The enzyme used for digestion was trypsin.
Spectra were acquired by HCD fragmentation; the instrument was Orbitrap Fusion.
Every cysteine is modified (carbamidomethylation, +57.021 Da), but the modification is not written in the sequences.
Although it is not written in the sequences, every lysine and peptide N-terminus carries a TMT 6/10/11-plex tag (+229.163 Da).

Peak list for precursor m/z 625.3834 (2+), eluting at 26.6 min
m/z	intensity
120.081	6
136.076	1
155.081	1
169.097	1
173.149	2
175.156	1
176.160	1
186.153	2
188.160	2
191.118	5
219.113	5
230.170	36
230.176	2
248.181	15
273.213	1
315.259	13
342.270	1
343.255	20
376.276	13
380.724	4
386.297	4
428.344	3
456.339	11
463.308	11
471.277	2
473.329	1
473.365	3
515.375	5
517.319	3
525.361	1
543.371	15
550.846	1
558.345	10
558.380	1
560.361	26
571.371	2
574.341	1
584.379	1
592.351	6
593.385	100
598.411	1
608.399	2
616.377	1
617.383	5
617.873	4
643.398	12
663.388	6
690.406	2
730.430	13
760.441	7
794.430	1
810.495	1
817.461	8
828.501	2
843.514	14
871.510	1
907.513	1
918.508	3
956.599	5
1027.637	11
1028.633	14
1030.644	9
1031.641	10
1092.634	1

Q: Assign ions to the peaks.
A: 376.28 [y1]; 463.31 [y2]; 560.36 [y3]; 794.43 [y5]; 907.51 [y6]; 343.26 [b1]; 456.34 [b2]; 543.37 [b3]; 690.41 [b4]; 643.40 [y4-CH4SO]; 730.43 [y5-CH4SO]; 843.51 [y6-CH4SO]; 525.36 [b3-H2O]; 810.50 [b6-CH4SO]; 315.26 [a1]; 428.34 [a2]; 515.38 [a3]; 593.39 [precursor-CH4SO²⁺]; 616.38 [precursor-H2O²⁺]; 230.17 [cleaved tag]

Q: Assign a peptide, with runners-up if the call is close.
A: LLSM(ox)PSK [0.99]

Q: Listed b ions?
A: b1, b2, b3 and b4.